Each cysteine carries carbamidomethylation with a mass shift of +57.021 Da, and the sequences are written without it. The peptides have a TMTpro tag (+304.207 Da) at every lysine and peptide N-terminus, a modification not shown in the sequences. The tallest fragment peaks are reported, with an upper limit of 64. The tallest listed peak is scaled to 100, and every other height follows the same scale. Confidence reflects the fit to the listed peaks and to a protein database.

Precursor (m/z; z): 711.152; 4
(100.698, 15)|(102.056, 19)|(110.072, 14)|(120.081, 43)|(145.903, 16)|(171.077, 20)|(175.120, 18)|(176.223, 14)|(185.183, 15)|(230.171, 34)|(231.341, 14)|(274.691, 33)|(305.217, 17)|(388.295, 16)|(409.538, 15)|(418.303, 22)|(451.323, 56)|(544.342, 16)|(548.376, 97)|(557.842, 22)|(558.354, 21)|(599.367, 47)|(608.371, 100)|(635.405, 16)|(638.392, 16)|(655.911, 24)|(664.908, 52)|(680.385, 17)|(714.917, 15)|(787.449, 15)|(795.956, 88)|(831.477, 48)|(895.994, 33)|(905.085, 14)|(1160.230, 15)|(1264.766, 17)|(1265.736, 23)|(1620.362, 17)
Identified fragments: imm(E) = 102.056, imm(F) = 120.081, y2++ = 274.691, cleaved tag = 305.217, y1 = 451.323, y2 = 548.376, b4++ = 557.842, b5-H2O++ = 599.367, b5++ = 608.371, y3 = 635.405, b6-H2O++ = 655.911, b6++ = 664.908, b8-NH3++ = 787.449, b8++ = 795.956, b9++ = 831.477, b10++ = 895.994
Sequence: KDVYTIFDAEVESTSPK (high, 99%)
Modifications: only the fixed ones | Molecular formula: C110[13C]21H208N22[15N]6O40 | Theoretical neutral mass: 2840.5629 Da | Intensity explained: 65% | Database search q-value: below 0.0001 | Order not fixed by the main ion series: K1-Y4, F7-D8, V11-T14

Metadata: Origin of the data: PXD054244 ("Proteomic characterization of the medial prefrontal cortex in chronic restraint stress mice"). Species: Mus musculus. Cleavage enzyme: trypsin. The experiment used Orbitrap Fusion Lumos as its mass spectrometer.